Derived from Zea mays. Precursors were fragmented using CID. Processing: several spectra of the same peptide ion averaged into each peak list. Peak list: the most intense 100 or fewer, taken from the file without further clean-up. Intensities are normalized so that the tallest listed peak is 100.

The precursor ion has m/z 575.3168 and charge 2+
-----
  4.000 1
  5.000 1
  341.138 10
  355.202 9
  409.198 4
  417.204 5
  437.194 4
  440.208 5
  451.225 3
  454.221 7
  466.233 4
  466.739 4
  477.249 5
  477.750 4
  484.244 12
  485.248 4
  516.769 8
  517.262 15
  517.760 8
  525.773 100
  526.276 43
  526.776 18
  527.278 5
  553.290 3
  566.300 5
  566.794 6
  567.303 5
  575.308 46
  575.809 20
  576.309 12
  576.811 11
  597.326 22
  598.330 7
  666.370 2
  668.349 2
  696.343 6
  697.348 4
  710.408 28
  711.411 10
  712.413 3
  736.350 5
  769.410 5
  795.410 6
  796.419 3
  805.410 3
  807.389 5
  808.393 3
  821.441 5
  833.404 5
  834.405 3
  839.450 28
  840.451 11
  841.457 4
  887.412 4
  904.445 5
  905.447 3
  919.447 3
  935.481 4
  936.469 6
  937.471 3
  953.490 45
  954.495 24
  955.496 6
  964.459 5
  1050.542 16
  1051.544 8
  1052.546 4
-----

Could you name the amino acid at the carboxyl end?
Lysine [K].

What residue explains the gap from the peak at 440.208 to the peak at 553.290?
Subtraction gives 113.082, which matches the residue mass of leucine or isoleucine (L/I) (113.084).

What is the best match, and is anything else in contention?
VPNELLEHAK
Assignment confidence: firm
Other contenders: none close

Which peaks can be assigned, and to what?
internal PNE at 341.138; y3 at 355.202; b4 at 440.208; internal LEHA at 451.225; internal PNEL at 454.221; y4-H2O at 466.233; b8^2 at 466.739; y8^2 at 477.249; y8^2 iso1 at 477.750; y4 at 484.244; internal ELLE at 485.248; y9-H2O^2 at 516.769; y9-NH3^2 at 517.262; y9-NH3^2 iso1 at 517.760; y9^2 at 525.773; y9^2 iso1 at 526.276; y9^2 iso2 at 526.776; y9^2 iso3 at 527.278; b5 at 553.290; prec-H2O^2 at 566.300; prec-NH3^2 at 566.794; internal PNELL at 567.303; prec^2 at 575.308; prec^2 iso1 at 575.809; prec^2 iso2 at 576.309; prec^2 iso3 at 576.811; y5 at 597.326; y5 iso1 at 598.330; b6 at 666.370; internal PNELLE at 696.343; internal PNELLE iso1 at 697.348; y6 at 710.408; y6 iso1 at 711.411; y6 iso2 at 712.413; b7 at 795.410; b7 iso1 at 796.419; y7-H2O at 821.441; y7 at 839.450; y7 iso1 at 840.451; y7 iso2 at 841.457; y8-H2O at 935.481; y8-NH3 at 936.469; y8-NH3 iso1 at 937.471; y8 at 953.490; y8 iso1 at 954.495; y8 iso2 at 955.496; y9 at 1050.542; y9 iso1 at 1051.544; y9 iso2 at 1052.546

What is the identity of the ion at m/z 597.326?
m/z 597.326 is assigned as y5, that is, the last 5 residues (LEHAK), charge 1+.